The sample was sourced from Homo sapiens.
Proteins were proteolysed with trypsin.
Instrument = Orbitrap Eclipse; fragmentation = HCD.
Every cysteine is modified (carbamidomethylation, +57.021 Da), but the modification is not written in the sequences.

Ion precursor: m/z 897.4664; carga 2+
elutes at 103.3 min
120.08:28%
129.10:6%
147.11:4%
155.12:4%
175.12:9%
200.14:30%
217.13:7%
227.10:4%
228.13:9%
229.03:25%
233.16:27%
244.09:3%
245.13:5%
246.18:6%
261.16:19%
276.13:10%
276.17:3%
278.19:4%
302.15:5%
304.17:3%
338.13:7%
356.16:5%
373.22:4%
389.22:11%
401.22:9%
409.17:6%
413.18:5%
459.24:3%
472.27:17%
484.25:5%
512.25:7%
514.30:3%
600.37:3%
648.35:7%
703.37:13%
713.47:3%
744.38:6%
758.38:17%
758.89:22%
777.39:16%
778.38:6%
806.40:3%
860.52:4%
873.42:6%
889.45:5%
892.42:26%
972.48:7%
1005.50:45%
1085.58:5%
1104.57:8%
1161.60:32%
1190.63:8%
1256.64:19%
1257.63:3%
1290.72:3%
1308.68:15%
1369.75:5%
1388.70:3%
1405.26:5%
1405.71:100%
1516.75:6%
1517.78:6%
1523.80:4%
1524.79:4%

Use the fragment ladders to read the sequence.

Given a precursor m/z of 897.4664 and a charge of 2+, the neutral mass equals 1792.918 Da.

y series, read from the C-terminus, starting from water plus a proton (19.018):
y1 175.12: +156.10 = R
y ion 648.35: +473.23 = a stretch of undetermined residues
y ion 777.39: +129.04 = E
y ion 892.42: +115.03 = D
y ion 1005.50: +113.08 = L/I
y ion 1104.57: +99.07 = V
y ion 1161.60: +57.03 = G
y ion 1308.68: +147.08 = F
y ion 1405.71: +97.03 = P
From: last y ion; to: whole peptide (MH+); difference: 388.22 = a stretch of undetermined residues

b fragments, read from the N-terminus, starting with one proton (1.007):
b2 261.16: +260.15 = perhaps F + L/I (order unknown)
b3 389.22: +128.06 = Q

These singly charged ions give only part of the sequence: <gap 260.15>QPFGVLDE<gap 473.23>R. Any L could be I.

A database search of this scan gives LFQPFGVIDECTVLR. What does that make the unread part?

260.15 Da is LF, whose residues add up to 260.152.
473.23 Da is C[+57.0215]TVL, whose residues add up to 473.231.
The whole peptide comes to 1792.918 Da, against 1792.918 measured.

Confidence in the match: 99%
Marked peaks: 120.08 [imm(F)] | 175.12 [y1] | 217.13 [internal PF-CO] | 233.16 [a2] | 245.13 [internal PF] | 261.16 [b2] | 276.13 [internal FQ] | 302.15 [internal PFG] | 304.17 [internal FGV] | 389.22 [b3] | 401.22 [internal PFGV] | 514.30 [internal PFGVI] | 648.35 [y5] | 703.37 [y12++] | 758.38 [y13-H2O++] | 758.89 [y13-H2O++ 13C] | 777.39 [y6] | 892.42 [y7] | 1005.50 [y8] | 1104.57 [y9] | 1161.60 [y10] | 1308.68 [y11] | 1388.70 [y12-NH3] | 1405.71 [y12] | 1516.75 [y13-NH3]